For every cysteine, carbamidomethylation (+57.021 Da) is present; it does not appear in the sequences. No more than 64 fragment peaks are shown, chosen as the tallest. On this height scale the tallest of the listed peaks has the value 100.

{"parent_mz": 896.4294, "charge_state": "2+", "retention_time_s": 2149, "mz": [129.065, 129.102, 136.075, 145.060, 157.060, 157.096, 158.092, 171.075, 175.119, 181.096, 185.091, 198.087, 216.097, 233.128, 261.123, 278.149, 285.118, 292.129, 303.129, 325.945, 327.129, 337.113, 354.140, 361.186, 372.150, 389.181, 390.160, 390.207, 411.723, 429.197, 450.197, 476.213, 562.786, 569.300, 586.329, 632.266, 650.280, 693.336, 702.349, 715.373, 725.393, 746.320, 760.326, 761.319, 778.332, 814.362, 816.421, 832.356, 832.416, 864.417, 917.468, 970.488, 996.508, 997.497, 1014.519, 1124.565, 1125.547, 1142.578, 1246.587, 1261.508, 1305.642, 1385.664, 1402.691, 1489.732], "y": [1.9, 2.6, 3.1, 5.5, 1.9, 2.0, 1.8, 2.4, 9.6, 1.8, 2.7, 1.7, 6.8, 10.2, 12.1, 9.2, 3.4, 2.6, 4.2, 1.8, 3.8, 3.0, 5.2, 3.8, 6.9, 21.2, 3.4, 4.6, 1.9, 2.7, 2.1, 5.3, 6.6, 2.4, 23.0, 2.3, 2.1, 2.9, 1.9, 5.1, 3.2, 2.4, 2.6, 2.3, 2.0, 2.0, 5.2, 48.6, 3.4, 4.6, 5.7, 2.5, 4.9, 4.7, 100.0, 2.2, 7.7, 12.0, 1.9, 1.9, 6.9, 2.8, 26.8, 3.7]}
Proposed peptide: SGASSPYQPTTEPVSQR
Estimated probability: 0.99
Elemental formula: C75H118N22O29; Error: +0.4 ppm; Cleavages seen: 13 of 16; Taxon: Homo sapiens; Observed mass: 1790.844 Da; Residues whose order the peaks leave open: S1-G2, P13-V14, S15-Q16
Fragment matches:
m/z 129.065: int. GA
m/z 136.075: imm. Y
m/z 145.060: b2
m/z 157.096: int. SP-28
m/z 158.092: y1-17
m/z 175.119: y1
m/z 185.091: int. SP
m/z 198.087: b3-18
m/z 216.097: b3
m/z 233.128: int. PY-28
m/z 261.123: int. PY
m/z 285.118: b4-18
m/z 292.129: int. YQ
m/z 303.129: b4
m/z 372.150: b5-18
m/z 389.181: int. PYQ
m/z 390.160: b5
m/z 390.207: y3
m/z 429.197: int. PTTE
m/z 476.213: int. SPYQ
m/z 562.786: y10-18(2+)
m/z 569.300: y5-17
m/z 586.329: y5
m/z 632.266: b7-18
m/z 650.280: b7
m/z 693.336: y12-17(2+)
m/z 715.373: y6
m/z 760.326: b8-18
m/z 778.332: b8
m/z 816.421: y7
m/z 917.468: y8
m/z 996.508: y9-18
m/z 997.497: y9-17
m/z 1014.519: y9
m/z 1124.565: y10-18
m/z 1125.547: y10-17
m/z 1142.578: y10
m/z 1305.642: y11
m/z 1385.664: y12-17
m/z 1402.691: y12
m/z 1489.732: y13

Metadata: Species: Homo sapiens. Tandem mass spectra were obtained by HCD.